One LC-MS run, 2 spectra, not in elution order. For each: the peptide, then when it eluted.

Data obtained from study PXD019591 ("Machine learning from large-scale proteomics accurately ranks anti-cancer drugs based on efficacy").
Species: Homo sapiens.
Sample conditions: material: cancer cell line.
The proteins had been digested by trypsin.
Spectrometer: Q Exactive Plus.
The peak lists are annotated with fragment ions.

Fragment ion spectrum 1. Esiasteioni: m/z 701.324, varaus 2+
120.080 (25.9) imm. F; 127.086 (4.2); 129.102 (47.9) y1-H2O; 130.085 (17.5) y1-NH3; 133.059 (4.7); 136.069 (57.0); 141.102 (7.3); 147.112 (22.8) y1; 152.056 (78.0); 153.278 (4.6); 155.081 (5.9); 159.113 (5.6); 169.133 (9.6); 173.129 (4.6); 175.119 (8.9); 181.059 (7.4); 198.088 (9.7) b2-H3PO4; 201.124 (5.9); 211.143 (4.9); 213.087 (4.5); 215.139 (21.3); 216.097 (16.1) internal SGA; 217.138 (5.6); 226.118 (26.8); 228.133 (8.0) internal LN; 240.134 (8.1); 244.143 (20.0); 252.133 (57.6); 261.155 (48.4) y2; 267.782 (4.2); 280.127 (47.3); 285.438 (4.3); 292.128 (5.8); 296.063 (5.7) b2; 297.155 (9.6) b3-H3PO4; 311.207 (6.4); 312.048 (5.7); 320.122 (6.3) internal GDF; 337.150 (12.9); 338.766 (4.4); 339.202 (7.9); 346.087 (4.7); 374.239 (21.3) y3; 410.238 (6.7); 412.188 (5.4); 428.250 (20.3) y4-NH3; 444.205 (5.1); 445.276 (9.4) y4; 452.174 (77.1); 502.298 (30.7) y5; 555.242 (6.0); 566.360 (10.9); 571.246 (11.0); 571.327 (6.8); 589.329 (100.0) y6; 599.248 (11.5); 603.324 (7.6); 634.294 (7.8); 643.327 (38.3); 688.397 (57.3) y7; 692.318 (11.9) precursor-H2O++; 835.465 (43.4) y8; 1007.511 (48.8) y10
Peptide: QS[+79.9663]VGDFVSGALNK [99%]
RT: 56.3 min

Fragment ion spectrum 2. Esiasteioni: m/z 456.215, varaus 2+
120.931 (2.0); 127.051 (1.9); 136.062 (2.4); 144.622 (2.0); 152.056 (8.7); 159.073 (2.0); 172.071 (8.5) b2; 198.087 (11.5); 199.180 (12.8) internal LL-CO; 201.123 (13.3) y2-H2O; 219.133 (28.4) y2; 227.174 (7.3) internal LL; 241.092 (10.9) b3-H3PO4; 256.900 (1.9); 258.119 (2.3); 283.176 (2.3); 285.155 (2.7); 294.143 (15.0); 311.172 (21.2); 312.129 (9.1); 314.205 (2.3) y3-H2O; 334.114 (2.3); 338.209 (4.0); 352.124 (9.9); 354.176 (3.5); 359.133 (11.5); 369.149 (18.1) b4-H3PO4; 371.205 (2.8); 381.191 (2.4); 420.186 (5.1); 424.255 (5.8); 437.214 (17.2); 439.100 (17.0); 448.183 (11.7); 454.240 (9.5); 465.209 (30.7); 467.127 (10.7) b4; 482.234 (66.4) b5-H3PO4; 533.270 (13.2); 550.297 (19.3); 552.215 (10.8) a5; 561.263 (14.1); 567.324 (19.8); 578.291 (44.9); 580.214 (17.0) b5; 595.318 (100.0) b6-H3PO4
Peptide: GNS[+79.9663]QLLLS [99%]
RT: 59.4 min